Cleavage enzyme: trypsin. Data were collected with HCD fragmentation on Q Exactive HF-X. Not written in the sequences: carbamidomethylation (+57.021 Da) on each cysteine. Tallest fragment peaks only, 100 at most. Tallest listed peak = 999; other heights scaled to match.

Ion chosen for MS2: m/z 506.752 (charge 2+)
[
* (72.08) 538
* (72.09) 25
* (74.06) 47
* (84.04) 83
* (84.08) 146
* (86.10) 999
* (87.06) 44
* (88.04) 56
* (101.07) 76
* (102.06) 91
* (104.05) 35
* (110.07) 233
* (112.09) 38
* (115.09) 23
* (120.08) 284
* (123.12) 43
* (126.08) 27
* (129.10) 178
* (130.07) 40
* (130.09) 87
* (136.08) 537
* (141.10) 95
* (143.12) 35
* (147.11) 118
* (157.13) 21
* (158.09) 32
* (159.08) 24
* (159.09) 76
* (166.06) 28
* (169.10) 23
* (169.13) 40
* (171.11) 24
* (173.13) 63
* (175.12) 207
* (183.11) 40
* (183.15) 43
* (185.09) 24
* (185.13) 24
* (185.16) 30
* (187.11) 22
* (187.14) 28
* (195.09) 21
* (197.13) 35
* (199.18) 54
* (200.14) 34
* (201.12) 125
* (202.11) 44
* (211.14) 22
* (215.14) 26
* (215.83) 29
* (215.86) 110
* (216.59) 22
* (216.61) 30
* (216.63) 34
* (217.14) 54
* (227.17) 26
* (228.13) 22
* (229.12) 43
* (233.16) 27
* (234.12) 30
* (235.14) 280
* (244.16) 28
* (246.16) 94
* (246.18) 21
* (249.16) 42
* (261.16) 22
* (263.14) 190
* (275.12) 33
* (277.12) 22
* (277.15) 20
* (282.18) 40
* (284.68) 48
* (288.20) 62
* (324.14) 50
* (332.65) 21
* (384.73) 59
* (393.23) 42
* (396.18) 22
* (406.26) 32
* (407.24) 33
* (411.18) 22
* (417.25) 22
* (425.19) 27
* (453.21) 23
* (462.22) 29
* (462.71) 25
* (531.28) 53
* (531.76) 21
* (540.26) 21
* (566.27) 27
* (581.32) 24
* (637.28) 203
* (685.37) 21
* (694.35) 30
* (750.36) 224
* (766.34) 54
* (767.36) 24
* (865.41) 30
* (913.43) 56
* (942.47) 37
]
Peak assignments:
| m/z | ion |
|---|---|
| 72.08 | immonium V |
| 84.04 | immonium E-H2O |
| 86.10 | immonium L/I |
| 102.06 | immonium E |
| 104.05 | immonium M |
| 112.09 | immonium R-NH3 |
| 136.08 | immonium Y |
| 158.09 | y1-NH3 |
| 175.12 | y1 |
| 235.14 | a2 |
| 246.16 | y2 |
| 249.16 | internal-YI-CO |
| 263.14 | b2 |
| 277.15 | internal-YI |
| 637.28 | y5 |
| 750.36 | y6 |
| 767.36 | b6 |
| 913.43 | y7 |
Proposed sequence: VYIMMEAR
Reliability: 0.95
Molecular formula: C44H73N11O12S2 | Share of listed intensity explained: 49% | Cleavages seen: 5 of 7 | Measured neutral mass: 1011.489 Da